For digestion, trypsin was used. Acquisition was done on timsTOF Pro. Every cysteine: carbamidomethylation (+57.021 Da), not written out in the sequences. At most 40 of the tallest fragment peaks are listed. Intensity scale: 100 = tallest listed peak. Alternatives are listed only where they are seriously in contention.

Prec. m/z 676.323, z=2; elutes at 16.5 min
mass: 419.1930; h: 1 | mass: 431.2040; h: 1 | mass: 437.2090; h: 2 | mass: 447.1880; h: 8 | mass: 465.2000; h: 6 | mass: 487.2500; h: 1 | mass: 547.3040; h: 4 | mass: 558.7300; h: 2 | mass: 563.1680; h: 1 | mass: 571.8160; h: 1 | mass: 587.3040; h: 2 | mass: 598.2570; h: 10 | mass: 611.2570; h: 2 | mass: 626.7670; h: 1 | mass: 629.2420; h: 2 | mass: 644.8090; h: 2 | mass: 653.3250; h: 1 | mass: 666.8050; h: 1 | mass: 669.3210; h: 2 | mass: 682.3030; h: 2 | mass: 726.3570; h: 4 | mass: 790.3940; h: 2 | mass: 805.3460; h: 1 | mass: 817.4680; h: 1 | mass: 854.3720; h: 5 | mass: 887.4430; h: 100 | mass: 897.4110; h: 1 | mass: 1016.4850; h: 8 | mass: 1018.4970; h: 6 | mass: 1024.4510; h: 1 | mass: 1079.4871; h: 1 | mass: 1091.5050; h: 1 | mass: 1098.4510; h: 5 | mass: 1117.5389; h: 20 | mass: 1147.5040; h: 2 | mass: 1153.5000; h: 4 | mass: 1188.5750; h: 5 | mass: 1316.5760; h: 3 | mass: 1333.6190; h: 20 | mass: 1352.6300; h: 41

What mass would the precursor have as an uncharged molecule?
1350.631 Da, which is the difference m/z − 1.00728 multiplied by 2.

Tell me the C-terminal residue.
Residue: arginine (R).

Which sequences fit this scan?
YATEPNEICVR (firm)

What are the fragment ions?
547.30 = y4, 790.39 = y6, 887.44 = y7, 1016.49 = y8, 1117.54 = y9, 1188.58 = y10, 465.20 = b4, 805.35 = b7, 447.19 = b4-H2O

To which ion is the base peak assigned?
m/z 887.4430 is identified as y7, representing the last 7 residues (PNEICVR), charge 1+.

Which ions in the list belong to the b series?
b4 and b7.

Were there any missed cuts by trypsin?
No missed cleavages.

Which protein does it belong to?
Dynein-1, subspecies f (AM587_10017436, A0A0W8CJY9), residues 41 to 51; it is shared, with other genes numbering 2.